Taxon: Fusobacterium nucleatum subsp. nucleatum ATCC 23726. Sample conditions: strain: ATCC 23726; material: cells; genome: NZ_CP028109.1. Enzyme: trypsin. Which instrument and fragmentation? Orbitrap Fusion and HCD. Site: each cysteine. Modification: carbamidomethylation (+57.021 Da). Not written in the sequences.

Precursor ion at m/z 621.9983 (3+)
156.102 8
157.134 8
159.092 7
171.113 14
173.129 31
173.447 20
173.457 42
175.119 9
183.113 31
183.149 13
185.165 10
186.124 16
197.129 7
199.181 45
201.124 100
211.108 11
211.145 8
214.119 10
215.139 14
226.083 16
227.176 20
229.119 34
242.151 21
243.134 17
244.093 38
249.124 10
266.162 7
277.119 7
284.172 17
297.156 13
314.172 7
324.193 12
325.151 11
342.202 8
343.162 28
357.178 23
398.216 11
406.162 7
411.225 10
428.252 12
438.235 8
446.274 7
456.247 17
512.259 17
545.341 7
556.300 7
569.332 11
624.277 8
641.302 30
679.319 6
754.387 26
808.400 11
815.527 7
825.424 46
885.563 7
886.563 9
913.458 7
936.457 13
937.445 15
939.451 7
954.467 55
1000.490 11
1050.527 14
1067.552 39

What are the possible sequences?
#1 EVLIENVIEAIENNHK: secure, 99%

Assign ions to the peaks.
186.124 internal NV-CO
199.181 internal LI-CO
201.124 a2
211.108 b2-H2O
214.119 internal NV
215.139 internal IE-CO
226.083 internal EN-H2O
227.176 internal LI
229.119 b2
243.134 internal IE
244.093 internal EN
266.162 y2-H2O
284.172 y2
314.172 internal IEA
324.193 b3-H2O
325.151 internal ENV-H2O
342.202 b3
343.162 internal ENV
357.178 internal IEN
398.216 y3
456.247 internal IENV
512.259 y4
624.277 y5-NH3
641.302 y5
754.387 y6
808.400 y7-NH3
825.424 y7
936.457 y8-H2O
937.445 y8-NH3
954.467 y8
1050.527 y9-NH3
1067.552 y9

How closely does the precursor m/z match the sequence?
Expected m/z 621.9985; deviation -0.4 ppm.